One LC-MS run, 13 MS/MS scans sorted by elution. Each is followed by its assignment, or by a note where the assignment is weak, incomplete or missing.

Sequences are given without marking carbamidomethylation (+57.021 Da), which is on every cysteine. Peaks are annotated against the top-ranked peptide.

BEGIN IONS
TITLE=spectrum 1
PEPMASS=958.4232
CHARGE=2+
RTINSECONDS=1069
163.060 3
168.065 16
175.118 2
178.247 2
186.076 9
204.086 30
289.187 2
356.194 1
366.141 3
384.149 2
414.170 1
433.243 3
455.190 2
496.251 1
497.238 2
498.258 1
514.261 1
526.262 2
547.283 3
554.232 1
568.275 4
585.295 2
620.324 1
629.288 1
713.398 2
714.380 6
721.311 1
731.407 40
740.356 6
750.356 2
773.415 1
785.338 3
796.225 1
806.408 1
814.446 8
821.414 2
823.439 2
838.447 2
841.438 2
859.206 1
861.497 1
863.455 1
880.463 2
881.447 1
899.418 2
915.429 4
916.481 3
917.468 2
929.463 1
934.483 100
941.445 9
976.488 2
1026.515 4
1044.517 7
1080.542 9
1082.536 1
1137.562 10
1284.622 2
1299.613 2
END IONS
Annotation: -
Proposed sequence: unidentified
Precursor neutral mass: 1914.832 Da

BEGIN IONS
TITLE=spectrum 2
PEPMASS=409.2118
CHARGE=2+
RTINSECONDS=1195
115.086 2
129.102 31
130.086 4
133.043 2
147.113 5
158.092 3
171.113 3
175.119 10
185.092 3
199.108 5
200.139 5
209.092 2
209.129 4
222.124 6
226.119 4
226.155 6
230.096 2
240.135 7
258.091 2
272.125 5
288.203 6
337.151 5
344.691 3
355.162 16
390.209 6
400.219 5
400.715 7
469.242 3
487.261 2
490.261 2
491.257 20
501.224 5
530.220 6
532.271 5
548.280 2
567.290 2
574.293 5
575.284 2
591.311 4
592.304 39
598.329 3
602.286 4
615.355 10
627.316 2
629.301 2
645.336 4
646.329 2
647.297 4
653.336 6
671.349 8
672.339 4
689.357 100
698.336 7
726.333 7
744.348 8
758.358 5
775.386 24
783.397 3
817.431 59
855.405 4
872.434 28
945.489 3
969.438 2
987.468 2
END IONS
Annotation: -
Proposed sequence: unassigned
Precursor neutral mass: 816.409 Da

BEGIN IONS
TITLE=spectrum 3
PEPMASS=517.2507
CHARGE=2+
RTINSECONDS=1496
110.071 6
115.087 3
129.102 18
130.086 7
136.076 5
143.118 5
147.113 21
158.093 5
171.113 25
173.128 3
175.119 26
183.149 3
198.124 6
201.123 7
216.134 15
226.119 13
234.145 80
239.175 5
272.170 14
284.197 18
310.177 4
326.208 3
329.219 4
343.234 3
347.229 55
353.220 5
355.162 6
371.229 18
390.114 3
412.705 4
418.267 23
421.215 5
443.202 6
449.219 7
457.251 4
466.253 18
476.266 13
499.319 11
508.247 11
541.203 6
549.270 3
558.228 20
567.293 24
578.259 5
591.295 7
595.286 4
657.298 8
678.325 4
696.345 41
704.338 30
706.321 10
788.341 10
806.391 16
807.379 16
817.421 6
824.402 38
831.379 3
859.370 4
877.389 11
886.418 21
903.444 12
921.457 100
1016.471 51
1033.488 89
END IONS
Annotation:
147.113,y1+
310.177,y2+
704.338,y5+
817.421,y6+
129.102,y1-H2O+
130.086,y1-NH3+
421.215,y3-NH3+
549.270,y4-H2O+
449.219,b4-H2O+
578.259,b5-H2O+
706.321,b6-H2O+
508.247,precursor-H2O++
1033.488,precursor+
110.071,immonium H
136.076,immonium Y
Proposed sequence: ESIHEQYK
Confidence: fair
Competing matches: nothing close
Precursor neutral mass: 1032.487 Da
Apparently also in the isolation window: RGNDDVMAR (2+, m/z 517.25): y1+ 175.119, b4+ 443.202, y4+ 476.266, b5+ 558.228, y5+ 591.295, b6+ 657.298, b7+ 788.341, b8+ 859.370, y8+ 877.389

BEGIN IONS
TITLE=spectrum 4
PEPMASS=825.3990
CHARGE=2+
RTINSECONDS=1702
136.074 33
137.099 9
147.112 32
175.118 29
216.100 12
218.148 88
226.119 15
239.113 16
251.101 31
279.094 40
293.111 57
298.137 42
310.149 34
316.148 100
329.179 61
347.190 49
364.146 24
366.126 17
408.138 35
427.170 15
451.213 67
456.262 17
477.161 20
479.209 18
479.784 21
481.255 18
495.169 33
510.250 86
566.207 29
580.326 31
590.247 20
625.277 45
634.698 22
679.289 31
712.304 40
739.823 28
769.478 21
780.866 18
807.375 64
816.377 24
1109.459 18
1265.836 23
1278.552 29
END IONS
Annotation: -
Proposed sequence: unassigned
Precursor neutral mass: 1648.783 Da

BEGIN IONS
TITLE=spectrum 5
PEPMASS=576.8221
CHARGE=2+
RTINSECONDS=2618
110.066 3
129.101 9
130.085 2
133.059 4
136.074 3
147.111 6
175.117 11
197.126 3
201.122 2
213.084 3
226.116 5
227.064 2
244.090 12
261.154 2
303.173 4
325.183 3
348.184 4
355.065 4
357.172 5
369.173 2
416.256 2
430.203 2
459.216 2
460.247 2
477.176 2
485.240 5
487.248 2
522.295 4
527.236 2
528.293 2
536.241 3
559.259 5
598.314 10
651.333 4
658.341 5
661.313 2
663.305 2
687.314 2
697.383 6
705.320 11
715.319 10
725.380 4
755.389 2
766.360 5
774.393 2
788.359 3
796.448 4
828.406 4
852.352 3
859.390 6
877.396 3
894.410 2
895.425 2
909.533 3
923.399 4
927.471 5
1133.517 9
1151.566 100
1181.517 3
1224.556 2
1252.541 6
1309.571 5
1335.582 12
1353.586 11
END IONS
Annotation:
147.111,y1+
261.154,y2+
348.184,y3+
485.240,y4+
909.533,y8+
244.090,b2+
357.172,b3+
129.101,y1-H2O+
130.085,y1-NH3+
227.064,b2-NH3+
Proposed sequence: DQLVVIHSNK
Confidence: good
Competing matches: nothing close
Bonds covered: 6 of 9
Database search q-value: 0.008
Precursor neutral mass: 1151.630 Da

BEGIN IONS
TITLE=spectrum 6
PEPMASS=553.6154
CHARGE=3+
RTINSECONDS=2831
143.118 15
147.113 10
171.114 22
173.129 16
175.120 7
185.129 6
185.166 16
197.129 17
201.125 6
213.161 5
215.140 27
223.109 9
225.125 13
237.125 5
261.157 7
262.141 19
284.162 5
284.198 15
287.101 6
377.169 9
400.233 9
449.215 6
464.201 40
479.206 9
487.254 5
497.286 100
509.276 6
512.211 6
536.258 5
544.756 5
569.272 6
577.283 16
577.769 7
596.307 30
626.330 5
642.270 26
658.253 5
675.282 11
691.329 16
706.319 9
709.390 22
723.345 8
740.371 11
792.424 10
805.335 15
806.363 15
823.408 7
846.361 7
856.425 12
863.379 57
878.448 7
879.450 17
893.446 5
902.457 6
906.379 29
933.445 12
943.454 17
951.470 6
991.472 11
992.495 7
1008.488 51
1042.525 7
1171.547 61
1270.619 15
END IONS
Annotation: -
Proposed sequence: none found
Precursor neutral mass: 1657.824 Da

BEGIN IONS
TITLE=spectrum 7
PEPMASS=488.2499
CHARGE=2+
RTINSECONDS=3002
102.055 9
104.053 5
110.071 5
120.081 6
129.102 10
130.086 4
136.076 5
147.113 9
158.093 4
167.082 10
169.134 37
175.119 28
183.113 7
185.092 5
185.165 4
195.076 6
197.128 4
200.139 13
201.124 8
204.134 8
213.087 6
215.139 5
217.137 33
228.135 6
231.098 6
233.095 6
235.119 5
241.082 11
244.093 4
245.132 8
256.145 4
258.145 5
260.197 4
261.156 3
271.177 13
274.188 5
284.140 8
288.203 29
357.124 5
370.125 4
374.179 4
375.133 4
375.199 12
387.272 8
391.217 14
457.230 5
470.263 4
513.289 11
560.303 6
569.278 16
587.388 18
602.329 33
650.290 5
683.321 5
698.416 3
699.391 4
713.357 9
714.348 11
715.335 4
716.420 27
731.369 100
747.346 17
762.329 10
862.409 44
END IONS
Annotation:
175.119,y1+
375.199,y3+
602.329,y5+
731.369,y6+
862.409,y7+
245.132,b2+
374.179,b3+
158.093,y1-NH3+
713.357,y6-H2O+
714.348,y6-NH3+
217.137,a2+
200.139,internal-NL-CO
228.135,internal-NL
244.093,internal-EN
357.124,internal-MEN-H2O
375.133,internal-MEN
102.055,immonium E
104.053,immonium M
Proposed sequence: LMENLAER
Confidence: fair
Competing matches: nothing close
Precursor neutral mass: 974.485 Da

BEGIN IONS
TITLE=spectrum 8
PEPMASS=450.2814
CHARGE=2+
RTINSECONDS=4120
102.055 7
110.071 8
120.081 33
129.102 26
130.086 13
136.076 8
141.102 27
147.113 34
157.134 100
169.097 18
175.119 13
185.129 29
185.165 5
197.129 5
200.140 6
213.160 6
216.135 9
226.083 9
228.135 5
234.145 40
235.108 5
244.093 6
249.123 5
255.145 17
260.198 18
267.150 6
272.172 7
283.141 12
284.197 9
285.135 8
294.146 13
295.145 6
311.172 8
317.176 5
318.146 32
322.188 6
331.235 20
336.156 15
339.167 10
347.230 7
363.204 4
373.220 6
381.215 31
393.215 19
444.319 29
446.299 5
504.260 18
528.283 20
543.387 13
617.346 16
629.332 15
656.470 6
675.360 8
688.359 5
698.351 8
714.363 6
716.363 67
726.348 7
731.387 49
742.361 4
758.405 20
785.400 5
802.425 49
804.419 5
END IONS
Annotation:
147.113,y1+
260.198,y2+
331.235,y3+
444.319,y4+
543.387,y5+
656.470,y6+
244.093,b2+
129.102,y1-H2O+
130.086,y1-NH3+
226.083,b2-H2O+
339.167,b3-H2O+
102.055,a1+
Proposed sequence: ENLVIALK
Confidence: good
Competing matches: nothing close
Bonds covered: 6 of 7
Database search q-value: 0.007
Precursor neutral mass: 898.548 Da
Apparently also in the isolation window: ALSTFFSK (2+, m/z 450.74): b2+ 185.129, y2+ 234.145, y3+ 381.215, y4+ 528.283, y5+ 629.332, y6+ 716.363

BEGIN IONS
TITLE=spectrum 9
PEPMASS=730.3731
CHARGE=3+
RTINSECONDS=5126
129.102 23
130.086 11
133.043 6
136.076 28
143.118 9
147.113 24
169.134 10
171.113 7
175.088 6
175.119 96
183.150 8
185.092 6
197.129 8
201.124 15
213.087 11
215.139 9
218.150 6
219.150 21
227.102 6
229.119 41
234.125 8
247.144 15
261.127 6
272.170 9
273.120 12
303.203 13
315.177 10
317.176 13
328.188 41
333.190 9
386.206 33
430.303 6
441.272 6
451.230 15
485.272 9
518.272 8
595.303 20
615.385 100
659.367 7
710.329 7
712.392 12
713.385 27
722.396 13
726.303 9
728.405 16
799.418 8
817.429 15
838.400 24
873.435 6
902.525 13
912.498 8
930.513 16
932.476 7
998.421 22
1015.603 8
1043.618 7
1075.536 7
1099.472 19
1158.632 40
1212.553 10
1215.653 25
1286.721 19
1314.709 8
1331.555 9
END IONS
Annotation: -
Proposed sequence: no confident match
Precursor neutral mass: 2188.097 Da
Part of the spectrum fits: RNFQLASILDGVK (2+, m/z 730.91): y1+ 147.113, y3+ 303.203, b7+ 817.429, b8+ 930.513, b10+ 1158.632, b11+ 1215.653, b12+ 1314.709

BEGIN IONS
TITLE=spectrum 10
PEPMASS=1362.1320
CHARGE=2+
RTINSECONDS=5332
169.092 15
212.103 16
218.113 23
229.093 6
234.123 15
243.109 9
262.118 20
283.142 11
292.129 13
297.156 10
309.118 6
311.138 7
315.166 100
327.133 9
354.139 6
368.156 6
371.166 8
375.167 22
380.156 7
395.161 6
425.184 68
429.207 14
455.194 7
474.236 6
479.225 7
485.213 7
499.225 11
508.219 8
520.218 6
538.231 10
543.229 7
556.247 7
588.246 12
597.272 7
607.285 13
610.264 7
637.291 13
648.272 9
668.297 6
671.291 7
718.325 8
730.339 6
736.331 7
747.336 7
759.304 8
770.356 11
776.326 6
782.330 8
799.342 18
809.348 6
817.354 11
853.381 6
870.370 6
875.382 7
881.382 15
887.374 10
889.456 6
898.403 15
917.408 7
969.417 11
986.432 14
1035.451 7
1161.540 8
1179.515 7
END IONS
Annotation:
218.113,y2+
315.166,y3+
429.207,y4+
262.118,b2+
425.184,b3+
588.246,b4+
817.354,b6+
297.156,y3-H2O+
799.342,b6-H2O+
898.403,b7-H2O+
234.123,a2+
212.103,internal-NP
229.093,internal-NN
243.109,internal-NQ
283.142,internal-NPA
292.129,internal-YQ
311.138,internal-FY
327.133,internal-YY
371.166,internal-QNQ
455.194,internal-YYQ
485.213,internal-NQNQ
499.225,internal-QNQQ
520.218,internal-YNQN
Proposed sequence: NFYYQTVYVYNQNQQQVNNPAQ
Confidence: good
Competing matches: nothing close
Bonds covered: 7 of 21
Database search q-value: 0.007
Precursor neutral mass: 2722.249 Da

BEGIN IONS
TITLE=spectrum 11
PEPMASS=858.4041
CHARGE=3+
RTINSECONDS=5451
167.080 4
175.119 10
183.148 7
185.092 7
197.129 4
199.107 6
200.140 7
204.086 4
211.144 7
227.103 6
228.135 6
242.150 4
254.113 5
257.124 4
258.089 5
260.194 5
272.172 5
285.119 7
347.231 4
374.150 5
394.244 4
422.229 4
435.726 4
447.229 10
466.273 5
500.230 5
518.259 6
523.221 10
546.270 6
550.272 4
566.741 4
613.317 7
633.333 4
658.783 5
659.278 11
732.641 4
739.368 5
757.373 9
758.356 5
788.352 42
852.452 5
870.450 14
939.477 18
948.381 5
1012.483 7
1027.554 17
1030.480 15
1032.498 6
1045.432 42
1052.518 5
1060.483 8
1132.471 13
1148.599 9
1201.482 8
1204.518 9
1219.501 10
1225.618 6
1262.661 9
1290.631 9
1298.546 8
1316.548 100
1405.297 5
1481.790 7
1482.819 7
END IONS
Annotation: -
Proposed sequence: no peptide assigned
Precursor neutral mass: 2572.190 Da

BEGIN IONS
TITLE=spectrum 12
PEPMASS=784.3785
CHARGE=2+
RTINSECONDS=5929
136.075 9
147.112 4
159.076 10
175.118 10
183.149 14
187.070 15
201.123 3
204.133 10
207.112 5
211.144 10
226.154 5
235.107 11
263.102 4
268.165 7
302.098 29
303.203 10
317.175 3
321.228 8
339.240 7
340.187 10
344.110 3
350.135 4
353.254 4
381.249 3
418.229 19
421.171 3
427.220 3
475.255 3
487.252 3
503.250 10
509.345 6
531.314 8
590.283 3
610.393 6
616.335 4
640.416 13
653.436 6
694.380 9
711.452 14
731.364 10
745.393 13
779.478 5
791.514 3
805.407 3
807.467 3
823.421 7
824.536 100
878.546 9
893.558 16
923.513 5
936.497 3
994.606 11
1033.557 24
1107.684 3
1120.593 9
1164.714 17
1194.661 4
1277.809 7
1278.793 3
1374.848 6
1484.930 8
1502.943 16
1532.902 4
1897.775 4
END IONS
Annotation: -
Proposed sequence: unknown
Precursor neutral mass: 1566.742 Da
Part of the spectrum fits: DADFSPIEYLDVGK (2+, m/z 784.88): y1+ 147.112, b2+ 187.070, y2+ 204.133, b3+ 302.098, y3+ 303.203, y4+ 418.229, y5+ 531.314, y6+ 694.380, y7+ 823.421, y9+ 1033.557, y10+ 1120.593

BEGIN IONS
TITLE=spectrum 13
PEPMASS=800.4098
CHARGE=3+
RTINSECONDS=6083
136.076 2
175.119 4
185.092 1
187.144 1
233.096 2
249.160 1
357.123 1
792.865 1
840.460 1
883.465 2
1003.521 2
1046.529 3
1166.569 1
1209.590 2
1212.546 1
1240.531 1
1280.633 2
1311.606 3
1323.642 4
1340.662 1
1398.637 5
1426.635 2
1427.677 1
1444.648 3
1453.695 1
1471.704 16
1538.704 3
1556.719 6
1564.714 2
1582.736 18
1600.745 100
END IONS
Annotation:
175.119,y1+
1398.637,b12+
249.160,a2+
136.076,immonium Y
Proposed sequence: YIASLAEQMIYDDELVELKR
Confidence: tentative
Competing matches: nothing close
Precursor neutral mass: 2398.208 Da

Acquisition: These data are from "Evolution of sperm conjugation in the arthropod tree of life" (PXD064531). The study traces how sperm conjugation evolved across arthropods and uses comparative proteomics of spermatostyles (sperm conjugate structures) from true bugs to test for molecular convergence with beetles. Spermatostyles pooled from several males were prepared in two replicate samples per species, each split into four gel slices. Spermatostyles microdissected from seminal vesicles, sperm removed, solubilised in Laemmli buffer, separated by SDS-PAGE into 4 slices, in-gel trypsin digestion; nanoLC C18 90 min gradient on Orbitrap Fusion Lumos, data-dependent top-20 CID MS/MS. Conditions of this sample: organism: Cuerna striata; material: spermatostyles (pooled from several males); extract: SDS-PAGE gel slice, in-gel tryptic digest; fraction: gel slice 2. The digest was prepared with trypsin. Instrument | Orbitrap Fusion Lumos.